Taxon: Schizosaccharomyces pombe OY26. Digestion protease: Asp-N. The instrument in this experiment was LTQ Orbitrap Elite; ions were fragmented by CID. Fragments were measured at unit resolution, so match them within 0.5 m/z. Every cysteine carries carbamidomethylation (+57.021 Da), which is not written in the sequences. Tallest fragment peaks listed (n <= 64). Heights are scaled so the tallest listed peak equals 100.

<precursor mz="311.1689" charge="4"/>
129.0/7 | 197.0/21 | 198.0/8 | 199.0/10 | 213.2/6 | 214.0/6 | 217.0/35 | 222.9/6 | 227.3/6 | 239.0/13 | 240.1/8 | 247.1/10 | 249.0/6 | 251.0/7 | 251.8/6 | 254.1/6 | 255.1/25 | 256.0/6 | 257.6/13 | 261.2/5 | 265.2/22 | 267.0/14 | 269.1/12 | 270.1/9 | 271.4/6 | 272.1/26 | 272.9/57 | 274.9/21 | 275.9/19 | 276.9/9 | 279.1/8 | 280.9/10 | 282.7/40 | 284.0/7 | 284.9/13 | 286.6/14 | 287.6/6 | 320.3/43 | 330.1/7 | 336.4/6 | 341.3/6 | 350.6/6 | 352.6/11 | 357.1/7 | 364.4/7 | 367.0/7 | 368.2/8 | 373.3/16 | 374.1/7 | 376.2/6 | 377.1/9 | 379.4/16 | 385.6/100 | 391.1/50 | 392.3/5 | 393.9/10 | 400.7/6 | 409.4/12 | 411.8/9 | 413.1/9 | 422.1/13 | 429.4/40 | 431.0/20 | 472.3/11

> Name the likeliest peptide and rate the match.
DRLSMHRQKA 99%

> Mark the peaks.
- 385.6: y6^2
- 320.3: y5^2
- 429.4: y7^2
- 272.1: b2
- 472.3: b4

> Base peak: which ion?
Ion: y6^2. m/z: 385.6. Corresponds to the last 6 residues (MHRQKA), charge 2+.

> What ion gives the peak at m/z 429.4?
At m/z 429.4: y7^2, corresponding to the last 7 residues (SMHRQKA), charge 2+.

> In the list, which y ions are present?
y5, y6 and y7.